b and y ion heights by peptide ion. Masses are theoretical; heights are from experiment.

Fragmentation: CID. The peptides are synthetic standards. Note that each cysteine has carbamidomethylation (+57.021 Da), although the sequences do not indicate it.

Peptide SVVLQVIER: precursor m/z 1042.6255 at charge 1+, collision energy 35
304.16(3)(y(2))  399.26(49)(b(4))  417.25(15)(y(3))  516.31(38)(y(4))
527.32(53)(b(5))  626.39(100)(b(6))  644.37(24)(y(5))  739.47(25)(b(7))
757.46(46)(y(6))  856.53(22)(y(7))  868.51(12)(b(8))  955.59(10)(y(8))

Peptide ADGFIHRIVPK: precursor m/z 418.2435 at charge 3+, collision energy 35
187.07(9)(b(2))  244.17(6)(y(2))  306.71(5)(y(5)^2)  375.24(10)(y(6)^2)
391.16(1)(b(4))  399.21(1)(b(7)^2)  431.78(16)(y(7)^2)  456.32(2)(y(4))
505.28(10)(b(9)^2)  533.83(100)(y(9)^2)  553.81(3)(b(10)^2)  591.34(17)(y(10)^2)

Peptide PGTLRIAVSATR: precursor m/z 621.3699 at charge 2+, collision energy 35
256.13(5)(b(3))  347.20(3)(y(3))  355.22(3)(b(7)^2)  369.21(5)(b(4))
434.24(19)(y(4))  437.27(5)(y(8)^2)  483.79(8)(b(10)^2)  493.81(11)(y(9)^2)
525.31(24)(b(5))  533.30(16)(y(5))  534.31(8)(b(11)^2)  544.33(8)(y(10)^2)
572.84(19)(y(11)^2)  604.34(100)(y(6))  638.40(5)(b(6))  709.44(8)(b(7))
717.43(51)(y(7))  808.50(24)(b(8))  895.54(8)(b(9))  966.57(30)(b(10))
1067.62(24)(b(11))

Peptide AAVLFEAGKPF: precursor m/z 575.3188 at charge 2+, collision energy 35
242.15(4)(b(3))  263.14(63)(y(2))  355.23(5)(b(4))  391.23(10)(y(3))
444.25(2)(b(9)^2)  448.26(16)(y(4))  492.78(9)(b(10)^2)  502.30(10)(b(5))
504.28(7)(y(9)^2)  519.29(11)(y(5))  631.34(11)(b(6))  648.34(12)(y(6))
702.38(18)(b(7))  759.40(14)(b(8))  795.40(16)(y(7))  887.50(100)(b(9))
908.49(6)(y(8))  984.55(2)(b(10))  1007.56(1)(y(9))

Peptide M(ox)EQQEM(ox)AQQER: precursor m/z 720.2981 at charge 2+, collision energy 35
277.09(10)(b(2))  304.16(26)(y(2))  405.14(19)(b(3))  432.22(100)(y(3))
454.20(4)(y(7)^2)  518.23(3)(y(8)^2)  533.20(9)(b(4))  560.28(47)(y(4))
631.32(89)(y(5))  646.78(3)(y(10)^2)  662.24(40)(b(5))  778.35(54)(y(6))
809.28(25)(b(6))  880.32(34)(b(7))  907.39(69)(y(7))  1008.38(19)(b(8))
1035.45(52)(y(8))  1136.43(8)(b(9))  1265.48(13)(b(10))  1292.55(7)(y(10))

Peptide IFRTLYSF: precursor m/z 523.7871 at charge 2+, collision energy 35
166.09(23)(y(1))  253.12(25)(y(2))  261.16(6)(b(2))  393.71(3)(y(6)^2)
397.73(4)(b(6)^2)  416.18(11)(y(3))  417.26(12)(b(3))  441.25(100)(b(7)^2)
467.25(6)(y(7)^2)  518.31(2)(b(4))  630.31(2)(y(5))  631.39(16)(b(5))
786.41(12)(y(6))  794.46(46)(b(6))  881.49(49)(b(7))  933.48(2)(y(7))

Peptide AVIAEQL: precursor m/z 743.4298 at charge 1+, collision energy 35
260.16(7)(y(2))  284.20(7)(b(3))  355.23(11)(b(4))  389.20(6)(y(3))
460.24(14)(y(4))  484.28(60)(b(5))  573.32(32)(y(5))  612.34(100)(b(6))

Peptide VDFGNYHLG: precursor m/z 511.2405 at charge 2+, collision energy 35
189.12(3)(y(2))  215.10(32)(b(2))  326.18(10)(y(3))  362.17(9)(b(3))
404.19(60)(y(7)^2)  417.18(2)(b(7)^2)  419.19(5)(b(4))  461.71(7)(y(8)^2)
473.72(14)(b(8)^2)  489.25(22)(y(4))  533.24(4)(b(5))  603.29(13)(y(5))
660.31(47)(y(6))  696.30(4)(b(6))  807.38(100)(y(7))  833.36(4)(b(7))
922.41(15)(y(8))